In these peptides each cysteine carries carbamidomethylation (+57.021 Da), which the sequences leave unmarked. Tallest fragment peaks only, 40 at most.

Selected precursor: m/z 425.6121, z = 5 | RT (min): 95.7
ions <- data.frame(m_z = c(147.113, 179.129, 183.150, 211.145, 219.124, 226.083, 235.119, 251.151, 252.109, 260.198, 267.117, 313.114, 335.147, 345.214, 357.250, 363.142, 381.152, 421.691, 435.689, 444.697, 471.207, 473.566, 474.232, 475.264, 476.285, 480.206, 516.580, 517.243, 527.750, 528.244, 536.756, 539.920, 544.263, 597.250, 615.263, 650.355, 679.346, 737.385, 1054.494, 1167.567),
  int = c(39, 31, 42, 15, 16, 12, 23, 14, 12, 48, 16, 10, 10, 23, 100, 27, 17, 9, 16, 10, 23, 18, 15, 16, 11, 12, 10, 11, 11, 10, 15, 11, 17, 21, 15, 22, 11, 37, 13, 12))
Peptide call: ENHPHLCALIHNESDPLK (prob. 90%)
PTMs: only the fixed ones | Monoisotopic mass: 2123.0218 Da | Intensity explained: 67% | Bonds covered: 8 of 17 | Precursor neutral mass: 2123.024 Da | Residues whose order the peaks leave open: E1-H3, P4-H5, L6-C7, I10-D15
Annotation:
- 147.113: y1
- 260.198: y2
- 357.250: y3
- 179.129: y3++
- 381.152: b3
- 615.263: b5
- 444.697: b7++
- 480.206: b8++
- 536.756: b9++
- 226.083: b2-H2O
- 363.142: b3-H2O
- 597.250: b5-H2O
- 435.689: b7-H2O++
- 471.207: b8-H2O++
- 1054.494: b9-H2O
- 527.750: b9-H2O++
- 528.244: b9-NH3++
- 1167.567: b10-H2O
- 183.150: int PL-CO
- 211.145: int PL
- 235.119: int HP
- 251.151: int HL
- 252.109: int NH

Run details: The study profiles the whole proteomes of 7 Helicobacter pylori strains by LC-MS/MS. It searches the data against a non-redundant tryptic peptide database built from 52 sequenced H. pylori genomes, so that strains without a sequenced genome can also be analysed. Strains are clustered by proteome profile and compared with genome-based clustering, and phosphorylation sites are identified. Sample details: organism: Helicobacter pylori. Enzymatic digestion was performed using trypsin.